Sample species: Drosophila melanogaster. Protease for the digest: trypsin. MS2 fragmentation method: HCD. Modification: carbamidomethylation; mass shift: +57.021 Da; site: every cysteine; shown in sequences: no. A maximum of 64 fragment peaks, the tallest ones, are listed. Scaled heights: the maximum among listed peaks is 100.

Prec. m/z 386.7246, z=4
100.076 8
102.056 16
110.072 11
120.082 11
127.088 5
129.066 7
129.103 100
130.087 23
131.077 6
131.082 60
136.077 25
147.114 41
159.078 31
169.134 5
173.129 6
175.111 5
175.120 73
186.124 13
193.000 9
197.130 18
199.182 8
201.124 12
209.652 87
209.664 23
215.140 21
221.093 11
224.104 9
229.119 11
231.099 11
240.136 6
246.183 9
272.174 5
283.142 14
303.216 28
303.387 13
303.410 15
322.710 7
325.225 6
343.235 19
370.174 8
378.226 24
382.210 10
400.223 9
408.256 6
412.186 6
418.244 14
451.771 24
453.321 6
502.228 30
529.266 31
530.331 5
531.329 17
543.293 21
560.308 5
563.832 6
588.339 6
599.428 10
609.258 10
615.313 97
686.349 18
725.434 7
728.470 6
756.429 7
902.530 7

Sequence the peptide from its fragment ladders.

The neutral mass of the precursor (m/z 386.7246, 4+) is 1542.869 Da.

y ladder, starting at 19.018 for water plus a proton, read from the C-terminus:
y1 147.114: +128.096 = K
y2 246.183: +99.069 = V
y3 343.235: +97.052 = P
y5 599.428: +256.193 = perhaps K + K
y6 728.470: +129.042 = E
y8 902.530: +174.060 = perhaps S + S
Mass difference, last y ion to MH+: 641.35 = a gap, not read here

In the b series, reading runs from the N-terminus and begins at a proton (1.007):
b? 400.223: +399.216 = a gap, not read here
b? 529.266: +129.043 = E

The complement of y 902.530 lies 113.09 from b 529.266: L/I

Result: [gap 399.216]EL[gap 174.060]E[gap 256.193]PVK, incomplete where a mass is shown. L = Leu or Ile.

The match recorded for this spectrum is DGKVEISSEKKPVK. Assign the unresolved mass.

Gap 399.216 -> DGKV (399.212)
Gap 174.060 -> SS (174.064)
Gap 256.193 -> KK (256.190)
Peptide mass: 1542.862 Da (calculated).

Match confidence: 0.99
Fragment matches: 102.056 immonium E, 129.103 y1-H2O, 130.087 y1-NH3, 147.114 y1, 246.183 y2, 283.142 b3-H2O, 325.225 y3-H2O, 343.235 y3, 382.210 b4-H2O, 400.223 b4, 408.256 y7++, 451.771 y8++, 453.321 y4-H2O, 529.266 b5, 563.832 y10-H2O++, 599.428 y5, 728.470 y6, 902.530 y8